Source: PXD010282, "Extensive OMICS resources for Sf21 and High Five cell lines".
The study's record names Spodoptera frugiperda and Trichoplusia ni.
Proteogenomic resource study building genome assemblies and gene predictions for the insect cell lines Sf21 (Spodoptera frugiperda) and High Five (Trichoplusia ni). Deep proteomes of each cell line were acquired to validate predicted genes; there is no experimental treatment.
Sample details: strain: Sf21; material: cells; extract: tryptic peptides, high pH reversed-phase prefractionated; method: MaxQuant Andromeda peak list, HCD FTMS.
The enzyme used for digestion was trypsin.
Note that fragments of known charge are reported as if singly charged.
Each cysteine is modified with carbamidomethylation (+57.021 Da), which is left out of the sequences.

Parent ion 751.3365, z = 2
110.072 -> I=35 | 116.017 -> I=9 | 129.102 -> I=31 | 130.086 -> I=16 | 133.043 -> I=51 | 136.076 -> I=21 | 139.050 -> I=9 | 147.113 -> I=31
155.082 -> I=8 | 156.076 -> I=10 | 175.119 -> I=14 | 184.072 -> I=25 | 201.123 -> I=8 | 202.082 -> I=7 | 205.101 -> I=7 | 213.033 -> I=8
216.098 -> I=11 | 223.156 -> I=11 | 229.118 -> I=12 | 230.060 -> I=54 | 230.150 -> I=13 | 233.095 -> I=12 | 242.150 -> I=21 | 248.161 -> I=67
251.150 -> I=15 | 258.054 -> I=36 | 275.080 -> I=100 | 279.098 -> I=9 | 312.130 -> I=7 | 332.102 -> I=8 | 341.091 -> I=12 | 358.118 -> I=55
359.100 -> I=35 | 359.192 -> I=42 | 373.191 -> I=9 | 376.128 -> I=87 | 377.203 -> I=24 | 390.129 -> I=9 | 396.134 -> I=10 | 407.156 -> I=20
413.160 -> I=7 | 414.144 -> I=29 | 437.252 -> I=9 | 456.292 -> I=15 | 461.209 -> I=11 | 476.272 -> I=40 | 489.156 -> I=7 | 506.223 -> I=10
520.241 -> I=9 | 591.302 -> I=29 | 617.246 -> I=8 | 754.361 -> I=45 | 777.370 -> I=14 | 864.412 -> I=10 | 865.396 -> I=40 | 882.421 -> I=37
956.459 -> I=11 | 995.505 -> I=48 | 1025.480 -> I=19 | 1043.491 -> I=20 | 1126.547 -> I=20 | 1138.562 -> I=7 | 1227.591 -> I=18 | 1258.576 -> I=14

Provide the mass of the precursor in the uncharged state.
1500.658 Da, i.e. (m/z − 1.00728) × 2.

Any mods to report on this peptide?
Modifications to report: none.

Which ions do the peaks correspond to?
y1 147.113; y2 248.161; y3 377.203; y4 476.272; y5 591.302; y6 754.361; y7 882.421; y8 995.505; y9 1126.547; y10 1227.591; b2 275.080; b3 376.128; y1-H2O 129.102; y1-NH3 130.086; y2-H2O 230.150; y3-H2O 359.192; y7-H2O 864.412; y7-NH3 865.396; b2-NH3 258.054; b3-H2O 358.118; b3-NH3 359.100; b4-H2O 489.156; a1 133.043; internal-VE-CO 201.123; internal-TM-CO 205.101; internal-NT 216.098; internal-VE 229.118; internal-TM 233.095; internal-IQ 242.150; internal-YD 279.098; internal-MIQ 373.191; internal-QYD 407.156; internal-QYDV 506.223; internal-IQYD 520.241; immonium Y 136.076

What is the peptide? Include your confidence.
CNTMIQYDVETK [very strong, 99%]

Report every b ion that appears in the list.
b2 and b3.

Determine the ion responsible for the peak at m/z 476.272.
The ion at m/z 476.272 is y4, corresponding to the last 4 residues (VETK), charge 1+.